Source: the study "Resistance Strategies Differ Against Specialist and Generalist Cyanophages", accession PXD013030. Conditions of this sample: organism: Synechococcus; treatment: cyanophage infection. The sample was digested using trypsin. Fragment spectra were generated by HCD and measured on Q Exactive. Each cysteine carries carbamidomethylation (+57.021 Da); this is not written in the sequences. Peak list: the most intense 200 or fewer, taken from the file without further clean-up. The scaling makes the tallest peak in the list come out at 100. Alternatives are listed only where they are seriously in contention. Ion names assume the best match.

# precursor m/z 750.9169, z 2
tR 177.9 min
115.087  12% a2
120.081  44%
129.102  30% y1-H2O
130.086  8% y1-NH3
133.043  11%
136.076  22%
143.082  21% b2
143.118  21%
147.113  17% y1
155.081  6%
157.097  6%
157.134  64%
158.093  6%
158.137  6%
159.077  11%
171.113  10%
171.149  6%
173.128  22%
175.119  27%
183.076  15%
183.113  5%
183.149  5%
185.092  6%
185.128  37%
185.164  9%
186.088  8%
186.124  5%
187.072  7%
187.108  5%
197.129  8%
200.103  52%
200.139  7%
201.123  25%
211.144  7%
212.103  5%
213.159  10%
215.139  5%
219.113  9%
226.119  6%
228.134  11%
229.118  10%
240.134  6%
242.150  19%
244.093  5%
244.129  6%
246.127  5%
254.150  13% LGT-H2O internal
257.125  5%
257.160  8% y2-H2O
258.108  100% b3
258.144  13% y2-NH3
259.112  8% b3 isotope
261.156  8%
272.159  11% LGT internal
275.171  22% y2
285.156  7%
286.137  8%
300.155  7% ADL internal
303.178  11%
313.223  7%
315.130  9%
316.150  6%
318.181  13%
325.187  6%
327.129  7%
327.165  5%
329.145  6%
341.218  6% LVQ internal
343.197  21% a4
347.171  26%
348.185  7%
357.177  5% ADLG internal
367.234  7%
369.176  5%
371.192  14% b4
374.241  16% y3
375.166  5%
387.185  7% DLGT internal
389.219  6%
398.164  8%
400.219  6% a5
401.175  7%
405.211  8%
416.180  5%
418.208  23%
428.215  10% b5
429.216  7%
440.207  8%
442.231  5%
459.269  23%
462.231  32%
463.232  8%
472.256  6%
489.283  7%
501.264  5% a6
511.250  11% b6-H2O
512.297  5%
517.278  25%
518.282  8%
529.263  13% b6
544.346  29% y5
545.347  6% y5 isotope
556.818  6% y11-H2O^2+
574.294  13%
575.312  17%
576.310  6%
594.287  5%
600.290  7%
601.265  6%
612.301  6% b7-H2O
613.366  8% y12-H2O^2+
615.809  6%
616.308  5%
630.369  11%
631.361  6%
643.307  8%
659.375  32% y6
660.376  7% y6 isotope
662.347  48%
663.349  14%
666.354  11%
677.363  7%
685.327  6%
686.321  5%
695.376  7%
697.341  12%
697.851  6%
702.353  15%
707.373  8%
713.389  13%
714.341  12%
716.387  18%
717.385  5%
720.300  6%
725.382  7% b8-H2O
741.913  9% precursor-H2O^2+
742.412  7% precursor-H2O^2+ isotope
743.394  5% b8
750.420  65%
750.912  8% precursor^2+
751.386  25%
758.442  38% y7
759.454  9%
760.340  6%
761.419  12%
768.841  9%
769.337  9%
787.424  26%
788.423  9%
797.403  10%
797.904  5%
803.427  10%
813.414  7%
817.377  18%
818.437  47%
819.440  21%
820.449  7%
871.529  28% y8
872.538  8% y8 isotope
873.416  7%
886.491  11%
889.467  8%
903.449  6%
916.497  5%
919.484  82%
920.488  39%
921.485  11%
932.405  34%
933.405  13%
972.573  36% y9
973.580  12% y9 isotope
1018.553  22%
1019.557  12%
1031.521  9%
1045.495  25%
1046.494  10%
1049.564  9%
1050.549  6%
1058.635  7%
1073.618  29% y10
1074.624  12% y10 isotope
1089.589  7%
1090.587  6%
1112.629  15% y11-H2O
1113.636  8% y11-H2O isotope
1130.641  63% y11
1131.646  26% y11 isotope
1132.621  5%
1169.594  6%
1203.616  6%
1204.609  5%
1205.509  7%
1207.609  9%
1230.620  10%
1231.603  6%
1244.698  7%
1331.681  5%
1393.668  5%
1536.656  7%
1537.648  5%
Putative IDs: {"AADLGTTLVN(+0.98)GLVQK": "firm, 99%"}
Elemental formula: C65H113N17O23; Bonds covered: 12 of 14; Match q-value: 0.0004; Stretches of unproven order: G11-L12